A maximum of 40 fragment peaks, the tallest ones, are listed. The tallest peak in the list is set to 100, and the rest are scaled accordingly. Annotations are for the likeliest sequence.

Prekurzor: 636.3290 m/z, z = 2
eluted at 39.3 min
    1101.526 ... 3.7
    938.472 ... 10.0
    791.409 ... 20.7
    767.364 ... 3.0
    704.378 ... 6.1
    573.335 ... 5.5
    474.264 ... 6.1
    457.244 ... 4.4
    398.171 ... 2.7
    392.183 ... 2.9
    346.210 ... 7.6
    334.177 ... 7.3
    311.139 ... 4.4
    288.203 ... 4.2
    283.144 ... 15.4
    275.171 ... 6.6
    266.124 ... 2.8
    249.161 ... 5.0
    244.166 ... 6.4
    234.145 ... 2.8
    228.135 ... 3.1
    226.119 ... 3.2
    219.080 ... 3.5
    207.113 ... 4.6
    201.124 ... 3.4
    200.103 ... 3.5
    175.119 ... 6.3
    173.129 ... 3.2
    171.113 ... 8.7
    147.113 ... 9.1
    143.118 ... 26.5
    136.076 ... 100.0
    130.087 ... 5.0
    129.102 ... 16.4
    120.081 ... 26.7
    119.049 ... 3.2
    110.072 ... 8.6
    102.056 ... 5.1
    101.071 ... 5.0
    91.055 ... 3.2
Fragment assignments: 101.071 = imm(Q); 120.081 = imm(F); 129.102 = y1-18; 130.087 = y1-17; 136.076 = imm(Y); 143.118 = a2; 147.113 = y1; 171.113 = b2; 200.103 = int. QA; 201.124 = y2-17; 219.080 = int. SM; 228.135 = int. VQ; 275.171 = y3; 283.144 = int. YF-28; 311.139 = int. YF; 334.177 = b3; 346.210 = y4; 398.171 = int. YFS; 457.244 = y5-17; 474.264 = y5; 573.335 = y6; 704.378 = y7; 791.409 = y8; 938.472 = y9; 1101.526 = y10
Leading candidate: GIYFSMVQAGAK (prob. 99%)
Modifications: none | Chemical formula: C58H90N14O16S | Theoretical neutral mass: 1270.6380 Da | Mass error: +4.3 ppm | Share of listed intensity explained: 83% | Bonds covered: 9 of 11 | Source protein: ATP-dependent translocase ABCB1 (Abcb1b, P06795) | Position in protein: 1263-1274 | Measured neutral mass: 1270.643 Da

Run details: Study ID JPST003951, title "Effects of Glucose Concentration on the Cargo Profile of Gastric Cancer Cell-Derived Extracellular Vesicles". This sample is of Mus musculus origin. Sample conditions: strain: GAN-KP gastric cancer cells; material: extracellular vesicles from conditioned medium. Enzymatic digestion was performed using trypsin. Spectra were acquired on Q Exactive.